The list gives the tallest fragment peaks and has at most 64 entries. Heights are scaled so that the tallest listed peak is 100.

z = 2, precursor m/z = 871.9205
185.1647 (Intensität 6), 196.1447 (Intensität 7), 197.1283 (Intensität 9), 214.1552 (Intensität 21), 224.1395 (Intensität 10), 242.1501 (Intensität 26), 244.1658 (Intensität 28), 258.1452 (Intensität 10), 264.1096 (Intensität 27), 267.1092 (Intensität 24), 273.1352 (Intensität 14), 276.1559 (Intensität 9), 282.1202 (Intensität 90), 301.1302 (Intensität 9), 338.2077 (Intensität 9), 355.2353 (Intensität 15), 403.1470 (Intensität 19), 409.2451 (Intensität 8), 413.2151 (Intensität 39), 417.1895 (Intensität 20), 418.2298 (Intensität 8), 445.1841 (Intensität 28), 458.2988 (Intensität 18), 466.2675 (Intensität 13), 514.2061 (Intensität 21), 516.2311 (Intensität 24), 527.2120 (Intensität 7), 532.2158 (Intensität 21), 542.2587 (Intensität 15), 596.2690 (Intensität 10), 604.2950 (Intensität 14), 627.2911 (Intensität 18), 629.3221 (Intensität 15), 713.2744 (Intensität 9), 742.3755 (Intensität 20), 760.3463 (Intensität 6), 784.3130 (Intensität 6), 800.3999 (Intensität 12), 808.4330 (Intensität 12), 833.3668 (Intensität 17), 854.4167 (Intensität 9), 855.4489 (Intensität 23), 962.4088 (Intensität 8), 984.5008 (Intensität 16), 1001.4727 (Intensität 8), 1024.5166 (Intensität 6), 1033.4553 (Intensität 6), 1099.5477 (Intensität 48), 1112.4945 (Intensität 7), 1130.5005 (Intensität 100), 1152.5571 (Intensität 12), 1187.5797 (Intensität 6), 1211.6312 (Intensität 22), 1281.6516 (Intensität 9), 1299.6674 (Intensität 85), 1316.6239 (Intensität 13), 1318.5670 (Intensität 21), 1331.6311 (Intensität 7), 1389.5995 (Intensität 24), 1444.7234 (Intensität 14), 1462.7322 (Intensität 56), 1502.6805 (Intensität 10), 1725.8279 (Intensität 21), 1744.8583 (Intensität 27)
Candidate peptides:
1. SGHYSINLESLEHEK, probability 99%
Modified residues: none
Calculated monoisotopic mass: 1741.8271 Da
Taxon: Saccharomyces cerevisiae
Precursor neutral mass: 1741.826 Da
Order taken from the database: S1-H3, I6-N7, L8-E9, S10-L11, E14-K15
Fragment annotation:
ion	m/z
y2	276.1559
y3	413.2151
y4	542.2587
y6	742.3755
y8	984.5008
y10	1211.6312
b3	282.1202
b4	445.1841
b5	532.2158
b9	1001.4727
y2-H2O	258.1452
b3-H2O	264.1096
b5-H2O	514.2061
b6-H2O	627.2911
b8-H2O	854.4167
a4	417.1895

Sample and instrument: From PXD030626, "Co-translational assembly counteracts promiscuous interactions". The sample was sourced from Saccharomyces cerevisiae. Conditions of this sample: material: affinity pull-down eluate. Digestion protease: trypsin. Mass spectrometer: Orbitrap Fusion Lumos. Note that fragments of known charge are reported as if singly charged.